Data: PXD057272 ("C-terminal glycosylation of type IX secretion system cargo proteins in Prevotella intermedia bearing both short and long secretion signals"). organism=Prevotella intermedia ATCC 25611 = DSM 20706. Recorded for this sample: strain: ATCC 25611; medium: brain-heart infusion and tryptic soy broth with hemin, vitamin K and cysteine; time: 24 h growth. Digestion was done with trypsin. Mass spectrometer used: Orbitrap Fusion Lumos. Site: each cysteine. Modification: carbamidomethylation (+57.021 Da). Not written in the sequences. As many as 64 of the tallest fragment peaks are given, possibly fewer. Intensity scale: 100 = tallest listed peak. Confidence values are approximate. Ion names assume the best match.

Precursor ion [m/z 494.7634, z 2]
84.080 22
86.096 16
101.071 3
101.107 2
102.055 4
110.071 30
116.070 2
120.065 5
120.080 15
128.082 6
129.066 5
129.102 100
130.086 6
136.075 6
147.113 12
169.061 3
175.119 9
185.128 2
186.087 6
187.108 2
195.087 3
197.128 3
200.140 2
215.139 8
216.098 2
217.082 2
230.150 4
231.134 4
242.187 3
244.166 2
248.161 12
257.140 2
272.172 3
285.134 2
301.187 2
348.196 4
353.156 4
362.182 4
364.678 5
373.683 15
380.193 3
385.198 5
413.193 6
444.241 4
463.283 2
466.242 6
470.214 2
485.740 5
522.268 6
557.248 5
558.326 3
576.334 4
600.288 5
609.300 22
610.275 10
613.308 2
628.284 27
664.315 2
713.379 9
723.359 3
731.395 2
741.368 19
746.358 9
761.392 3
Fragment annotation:
120.065  y1+ +T
248.161  y2+ +K
576.334  y6+
129.066  b2+ +GA
413.193  b4+ +FH
470.214  b5+ +G
557.248  b6+ +S
628.284  b7+ +A
741.368  b8+ +I
102.055  y1-H2O+
230.150  y2-H2O+
231.134  y2-NH3+
558.326  y6-H2O+
348.196  y7-H2O++
610.275  b7-H2O+
723.359  b8-H2O+
362.182  b8-H2O++
101.071  a2+
385.198  a4+
600.288  a7+
216.098  int GSA
353.156  int HGSA
84.080  imm. K-NH3
86.096  imm. L/I
101.107  imm. K
110.071  imm. H
120.080  imm. F
Suggested sequence: GAFHGSAIKT (prob. 0.99)
Mods: none
Monoisotopic mass: 987.5138 Da
Mass error: -1.5 ppm
Explained intensity: 44%
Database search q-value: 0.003
Order not shown by the fragments: G1-A2, F3-H4